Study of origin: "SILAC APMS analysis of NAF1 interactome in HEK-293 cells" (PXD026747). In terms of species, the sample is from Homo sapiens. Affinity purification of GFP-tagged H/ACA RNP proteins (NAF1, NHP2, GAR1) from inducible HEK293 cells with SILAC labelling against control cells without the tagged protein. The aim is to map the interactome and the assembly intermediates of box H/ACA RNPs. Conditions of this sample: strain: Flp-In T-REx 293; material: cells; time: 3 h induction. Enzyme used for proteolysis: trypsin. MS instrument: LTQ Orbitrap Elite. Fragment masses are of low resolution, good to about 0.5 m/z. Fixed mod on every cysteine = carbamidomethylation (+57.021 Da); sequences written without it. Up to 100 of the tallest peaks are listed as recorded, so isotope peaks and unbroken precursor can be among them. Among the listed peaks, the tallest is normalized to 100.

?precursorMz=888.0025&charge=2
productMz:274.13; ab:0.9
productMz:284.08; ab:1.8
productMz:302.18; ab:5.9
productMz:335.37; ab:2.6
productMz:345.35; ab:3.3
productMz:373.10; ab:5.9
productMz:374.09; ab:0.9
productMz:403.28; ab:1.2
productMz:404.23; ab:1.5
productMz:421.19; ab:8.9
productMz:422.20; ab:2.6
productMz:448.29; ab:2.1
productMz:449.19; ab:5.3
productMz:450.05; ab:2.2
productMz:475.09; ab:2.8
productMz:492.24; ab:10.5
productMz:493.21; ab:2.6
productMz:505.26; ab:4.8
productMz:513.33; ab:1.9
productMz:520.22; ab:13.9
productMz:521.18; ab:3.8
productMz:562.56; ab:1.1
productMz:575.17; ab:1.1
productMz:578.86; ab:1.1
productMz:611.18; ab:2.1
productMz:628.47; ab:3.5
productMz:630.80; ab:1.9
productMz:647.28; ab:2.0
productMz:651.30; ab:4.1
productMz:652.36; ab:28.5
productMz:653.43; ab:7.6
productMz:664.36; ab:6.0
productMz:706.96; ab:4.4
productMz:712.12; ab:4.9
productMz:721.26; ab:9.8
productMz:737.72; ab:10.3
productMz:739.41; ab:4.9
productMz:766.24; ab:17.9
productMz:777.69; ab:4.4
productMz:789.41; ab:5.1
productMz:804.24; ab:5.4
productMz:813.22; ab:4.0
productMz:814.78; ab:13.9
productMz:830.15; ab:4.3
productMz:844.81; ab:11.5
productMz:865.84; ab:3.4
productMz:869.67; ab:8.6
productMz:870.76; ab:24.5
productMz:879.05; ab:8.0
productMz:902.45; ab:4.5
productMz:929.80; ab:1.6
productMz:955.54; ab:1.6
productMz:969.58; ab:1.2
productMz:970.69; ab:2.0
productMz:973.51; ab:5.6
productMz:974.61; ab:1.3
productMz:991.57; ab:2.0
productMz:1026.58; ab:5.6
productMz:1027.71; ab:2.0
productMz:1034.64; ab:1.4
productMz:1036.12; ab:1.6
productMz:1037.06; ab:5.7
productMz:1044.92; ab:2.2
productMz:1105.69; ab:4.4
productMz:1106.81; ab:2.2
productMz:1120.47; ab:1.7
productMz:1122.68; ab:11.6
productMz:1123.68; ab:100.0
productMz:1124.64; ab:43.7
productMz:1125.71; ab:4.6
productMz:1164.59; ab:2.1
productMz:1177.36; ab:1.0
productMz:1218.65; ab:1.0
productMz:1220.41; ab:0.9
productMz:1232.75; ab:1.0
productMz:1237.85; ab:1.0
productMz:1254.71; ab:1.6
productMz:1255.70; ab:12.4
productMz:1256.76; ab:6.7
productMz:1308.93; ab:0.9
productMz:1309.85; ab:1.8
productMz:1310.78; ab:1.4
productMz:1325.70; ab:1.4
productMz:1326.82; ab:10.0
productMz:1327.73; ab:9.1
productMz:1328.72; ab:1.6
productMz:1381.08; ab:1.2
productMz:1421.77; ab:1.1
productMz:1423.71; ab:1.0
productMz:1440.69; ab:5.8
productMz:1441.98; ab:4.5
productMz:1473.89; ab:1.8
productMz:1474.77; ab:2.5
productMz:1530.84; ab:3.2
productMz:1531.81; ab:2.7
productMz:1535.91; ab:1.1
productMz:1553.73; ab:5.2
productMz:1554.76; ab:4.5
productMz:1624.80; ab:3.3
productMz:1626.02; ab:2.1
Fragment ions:
b3: 302.18
y3: 335.37
a4: 421.19
y4: 448.29
b4: 449.19
b4 13C: 450.05
a5: 492.24
b5: 520.22
b5 13C: 521.18
y11 2+: 628.47
b6: 652.36
b6 13C: 653.43
y13 2+: 737.72
y6: 739.41
y14 2+: 766.24
b8-NH3: 789.41
y15 2+: 814.78
parent-H2O 2+: 879.05
y9: 1026.58
y9 13C: 1027.71
y10-H2O: 1105.69
y10-H2O 13C: 1106.81
y10: 1123.68
y10 13C: 1124.64
b11: 1164.59
y11: 1255.70
y11 13C: 1256.76
y12: 1326.82
b13: 1440.69
y14: 1530.84
y14 13C: 1531.81
b14: 1553.73
b14 13C: 1554.76
b15: 1624.80
Proposed peptide: FPGFAK[Label:2H(4)]PGTEQYLLAK[Label:2H(4)] - 0.99
Monoisotopic mass: 1773.9905 Da
Mass error: -0.0 ppm
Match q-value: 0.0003
Neutral mass: 1773.990 Da